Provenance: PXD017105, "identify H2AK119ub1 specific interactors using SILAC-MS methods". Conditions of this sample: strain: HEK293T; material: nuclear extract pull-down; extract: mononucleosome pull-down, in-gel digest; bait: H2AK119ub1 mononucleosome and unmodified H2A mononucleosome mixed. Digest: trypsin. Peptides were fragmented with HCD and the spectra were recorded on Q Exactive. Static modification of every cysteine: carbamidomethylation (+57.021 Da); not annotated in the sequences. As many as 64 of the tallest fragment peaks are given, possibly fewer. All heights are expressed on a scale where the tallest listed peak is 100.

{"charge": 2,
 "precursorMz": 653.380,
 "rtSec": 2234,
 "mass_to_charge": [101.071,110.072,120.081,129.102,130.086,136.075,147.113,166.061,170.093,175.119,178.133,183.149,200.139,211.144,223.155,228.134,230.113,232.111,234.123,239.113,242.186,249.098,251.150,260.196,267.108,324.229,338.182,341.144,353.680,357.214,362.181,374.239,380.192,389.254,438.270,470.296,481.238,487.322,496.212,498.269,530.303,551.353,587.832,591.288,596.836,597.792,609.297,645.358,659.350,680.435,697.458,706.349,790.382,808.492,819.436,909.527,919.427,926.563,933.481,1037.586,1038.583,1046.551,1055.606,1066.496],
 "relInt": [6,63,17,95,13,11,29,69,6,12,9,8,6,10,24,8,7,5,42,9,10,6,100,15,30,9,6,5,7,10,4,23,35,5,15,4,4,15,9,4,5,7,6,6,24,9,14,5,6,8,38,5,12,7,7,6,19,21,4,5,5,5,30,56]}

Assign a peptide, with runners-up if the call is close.
IHETQPLLNLK
Chance of being right: 99%

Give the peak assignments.
m/z 101.07: Q immonium
m/z 110.07: H immonium
m/z 129.10: y1-H2O
m/z 130.09: y1-NH3
m/z 147.11: y1
m/z 183.15: internal PL-CO
m/z 200.14: internal LN-CO
m/z 211.14: internal PL
m/z 223.16: a2
m/z 228.13: internal LN
m/z 230.11: internal TQ
m/z 239.11: internal HE-CO
m/z 242.19: y2-H2O
m/z 249.10: internal HE-H2O
m/z 251.15: b2
m/z 260.20: y2
m/z 267.11: internal HE
m/z 324.23: internal PLL
m/z 353.68: b6^2
m/z 357.21: y3-NH3
m/z 362.18: b3-H2O
m/z 374.24: y3
m/z 380.19: b3
m/z 438.27: internal PLLN
m/z 470.30: y4-NH3
m/z 481.24: b4
m/z 487.32: y4
m/z 496.21: internal HETQ
m/z 551.35: internal PLLNL
m/z 587.83: y10-H2O^2
m/z 591.29: b5-H2O
m/z 596.84: y10^2
m/z 609.30: b5
m/z 680.44: y6-NH3
m/z 697.46: y6
m/z 706.35: b6
m/z 808.49: y7-NH3
m/z 819.44: b7
m/z 926.56: y8
m/z 1037.59: y9-H2O
m/z 1038.58: y9-NH3
m/z 1046.55: b9
m/z 1055.61: y9